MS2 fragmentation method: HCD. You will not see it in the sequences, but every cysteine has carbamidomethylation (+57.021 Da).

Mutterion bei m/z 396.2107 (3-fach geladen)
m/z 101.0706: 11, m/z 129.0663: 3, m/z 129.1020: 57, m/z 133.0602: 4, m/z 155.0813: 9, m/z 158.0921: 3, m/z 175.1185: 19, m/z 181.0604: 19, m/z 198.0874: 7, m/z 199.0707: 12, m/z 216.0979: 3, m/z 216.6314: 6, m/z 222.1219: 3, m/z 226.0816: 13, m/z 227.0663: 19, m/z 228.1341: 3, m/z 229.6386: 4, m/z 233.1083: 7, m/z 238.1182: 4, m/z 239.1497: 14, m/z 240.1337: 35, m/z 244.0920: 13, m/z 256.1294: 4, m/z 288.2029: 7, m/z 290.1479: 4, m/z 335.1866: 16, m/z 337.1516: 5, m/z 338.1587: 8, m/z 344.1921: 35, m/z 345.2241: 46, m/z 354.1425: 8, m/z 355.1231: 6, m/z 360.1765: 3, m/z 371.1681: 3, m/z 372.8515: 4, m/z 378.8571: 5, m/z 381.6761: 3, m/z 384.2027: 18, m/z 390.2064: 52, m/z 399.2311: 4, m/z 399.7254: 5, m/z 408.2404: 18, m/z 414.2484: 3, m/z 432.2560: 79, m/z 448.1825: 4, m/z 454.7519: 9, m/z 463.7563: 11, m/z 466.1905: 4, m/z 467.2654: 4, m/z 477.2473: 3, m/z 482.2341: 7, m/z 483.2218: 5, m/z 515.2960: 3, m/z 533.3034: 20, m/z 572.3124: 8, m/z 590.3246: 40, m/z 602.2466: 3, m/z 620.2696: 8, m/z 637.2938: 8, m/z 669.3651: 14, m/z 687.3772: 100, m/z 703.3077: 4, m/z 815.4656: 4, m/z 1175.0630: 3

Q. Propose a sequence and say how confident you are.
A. QDQKPGTSGLR (99%)

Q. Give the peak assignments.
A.
175.1185  y1
288.2029  y2
345.2241  y3
432.2560  y4
216.6314  y4(2+)
533.3034  y5
590.3246  y6
687.3772  y7
344.1921  y7(2+)
815.4656  y8
408.2404  y8(2+)
244.0920  b2
158.0921  y1-NH3
414.2484  y4-H2O
515.2960  y5-H2O
572.3124  y6-H2O
669.3651  y7-H2O
335.1866  y7-H2O(2+)
399.2311  y8-H2O(2+)
399.7254  y8-NH3(2+)
463.7563  y9-NH3(2+)
226.0816  b2-H2O
227.0663  b2-NH3
354.1425  b3-H2O
355.1231  b3-NH3
482.2341  b4-H2O
483.2218  b4-NH3
290.1479  b5-H2O(2+)
637.2938  b6-NH3
101.0706  a1
216.0979  a2
390.2064  p-H2O(3+)
155.0813  int(PG)
238.1182  int(PGT-H2O)
256.1294  int(PGT)

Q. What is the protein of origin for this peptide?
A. Phosphoglucomutase-1 (PGM1, P36871), residues 13 to 23.